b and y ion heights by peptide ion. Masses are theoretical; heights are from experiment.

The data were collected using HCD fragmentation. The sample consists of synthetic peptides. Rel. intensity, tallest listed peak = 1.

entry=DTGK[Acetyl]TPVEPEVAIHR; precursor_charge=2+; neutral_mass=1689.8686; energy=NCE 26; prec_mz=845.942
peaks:
175.119 0.03 (y_1)
217.082 0.01 (b_2)
312.178 0.06 (y_2)
425.262 0.03 (y_3)
444.209 0.15 (b_4)
496.299 0.04 (y_4)
545.257 0.26 (b_5)
573.817 0.13 (y_10++)
595.367 0.01 (y_5)
624.341 0.11 (y_11++)
737.904 0.06 (y_13++)
741.378 0.02 (b_7)
788.428 0.04 (y_14++)
821.463 0.33 (y_7)
870.420 0.04 (b_8)
950.505 0.12 (y_8)
1049.574 0.03 (y_9)
1146.627 1.00 (y_10)
1247.674 0.28 (y_11)
1516.764 0.01 (b_14)
END

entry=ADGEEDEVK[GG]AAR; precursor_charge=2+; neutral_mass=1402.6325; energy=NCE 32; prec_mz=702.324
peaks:
175.119 0.22 (y_1)
187.071 0.51 (b_2)
244.093 0.23 (b_3)
246.156 0.22 (y_2)
317.193 0.52 (y_3)
373.135 0.14 (b_4)
502.178 0.04 (b_5)
516.259 0.03 (y_8++)
559.331 0.74 (y_4)
580.781 0.03 (y_9++)
609.291 0.14 (y_10++)
617.205 0.07 (b_6)
658.399 0.52 (y_5)
666.805 0.09 (y_11++)
746.247 0.06 (b_7)
787.442 0.51 (y_6)
845.316 0.04 (b_8)
902.469 1.00 (y_7)
1031.512 0.97 (y_8)
1087.454 0.04 (b_9)
1160.554 0.11 (y_9)
1217.576 0.21 (y_10)
1332.603 0.03 (y_11)
END

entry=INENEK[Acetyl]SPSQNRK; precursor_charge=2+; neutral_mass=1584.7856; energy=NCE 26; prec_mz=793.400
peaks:
147.113 0.01 (y_1)
228.134 0.19 (b_2)
303.214 0.02 (y_2)
357.177 0.14 (b_3)
417.257 0.11 (y_3)
471.220 0.09 (b_4)
493.773 0.02 (y_8++)
545.315 0.07 (y_4)
558.294 0.03 (y_9++)
600.262 0.20 (b_5)
615.315 0.41 (y_10++)
632.347 0.05 (y_5)
679.837 0.59 (y_11++)
720.347 0.06 (b_12++)
729.400 1.00 (y_6)
736.858 0.68 (y_12++)
770.368 0.19 (b_6)
816.432 0.84 (y_7)
857.400 0.12 (b_7)
986.538 0.46 (y_8)
1115.580 0.19 (y_9)
1169.543 0.03 (b_10)
1229.623 0.16 (y_10)
1358.666 0.12 (y_11)
END

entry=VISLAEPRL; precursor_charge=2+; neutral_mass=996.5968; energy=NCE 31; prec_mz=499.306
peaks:
213.160 0.15 (b_2)
300.192 0.06 (b_3)
349.713 0.02 (y_6++)
385.256 0.24 (y_3)
514.298 0.05 (y_4)
585.336 0.25 (y_5)
698.420 0.11 (y_6)
785.452 1.00 (y_7)
898.536 0.05 (y_8)
END

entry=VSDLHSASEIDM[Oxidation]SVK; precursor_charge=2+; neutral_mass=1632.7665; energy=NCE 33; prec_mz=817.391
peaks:
147.113 0.45 (y_1)
187.108 0.09 (b_2)
246.181 0.26 (y_2)
302.135 1.00 (b_3)
333.213 0.27 (y_3)
415.219 0.12 (b_4)
480.249 0.33 (y_4)
552.278 0.64 (b_5)
577.770 0.18 (b_11++)
595.276 0.24 (y_5)
610.285 0.71 (y_11++)
639.310 0.37 (b_6)
666.827 0.14 (y_12++)
708.360 0.08 (y_6)
710.347 0.15 (b_7)
724.340 0.05 (y_13++)
767.856 0.15 (y_14++)
797.379 0.11 (b_8)
837.402 0.09 (y_7)
924.434 0.34 (y_8)
926.421 0.30 (b_9)
995.471 0.36 (y_9)
1039.505 0.18 (b_10)
1082.503 0.98 (y_10)
1154.532 0.28 (b_11)
1219.562 0.29 (y_11)
1301.568 0.05 (b_12)
END

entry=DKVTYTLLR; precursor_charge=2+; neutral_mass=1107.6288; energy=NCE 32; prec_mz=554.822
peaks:
175.119 0.10 (y_1)
244.129 0.30 (b_2)
288.203 0.02 (y_2)
343.198 0.25 (b_3)
401.287 0.03 (y_3)
444.245 0.04 (b_4)
497.308 0.08 (y_8++)
502.335 0.13 (y_4)
607.309 0.01 (b_5)
665.398 0.24 (y_5)
766.446 1.00 (y_6)
865.514 0.65 (y_7)
END

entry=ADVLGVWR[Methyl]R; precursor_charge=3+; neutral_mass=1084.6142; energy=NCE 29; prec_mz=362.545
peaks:
175.119 0.22 (y_1)
187.071 0.20 (b_2)
266.161 0.03 (y_3++)
286.140 0.06 (b_3)
315.695 0.02 (y_4++)
344.206 0.54 (y_5++)
400.748 0.90 (y_6++)
450.282 1.00 (y_7++)
507.796 0.73 (y_8++)
531.315 0.11 (y_3)
630.383 0.01 (y_4)
687.405 0.06 (y_5)
800.489 0.02 (y_6)
END

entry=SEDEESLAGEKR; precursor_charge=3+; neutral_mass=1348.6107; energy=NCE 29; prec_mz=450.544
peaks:
175.119 0.16 (y_1)
217.082 0.57 (b_2)
303.214 0.15 (y_2)
380.719 0.17 (y_7++)
445.241 0.21 (y_8++)
461.151 0.06 (b_4)
489.278 0.43 (y_4)
509.762 0.25 (y_9++)
560.315 0.61 (y_5)
567.275 1.00 (y_10++)
673.399 0.19 (y_6)
760.431 0.39 (y_7)
889.474 0.09 (y_8)
END

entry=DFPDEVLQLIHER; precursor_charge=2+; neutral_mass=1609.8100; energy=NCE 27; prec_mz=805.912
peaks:
175.119 0.03 (y_1)
263.103 0.04 (b_2)
304.162 0.05 (y_2)
441.220 0.15 (y_3)
554.305 0.09 (y_4)
568.825 0.04 (y_9++)
604.225 0.03 (b_5)
626.338 0.01 (y_10++)
667.389 0.08 (y_5)
674.865 1.00 (y_11++)
703.293 0.05 (b_6)
748.399 0.10 (y_12++)
795.447 0.12 (y_6)
816.377 0.02 (b_7)
908.531 0.13 (y_7)
944.436 0.01 (b_8)
1007.600 0.05 (y_8)
1057.520 0.02 (b_9)
1136.642 0.02 (y_9)
1251.669 0.03 (y_10)
1348.722 0.06 (y_11)
END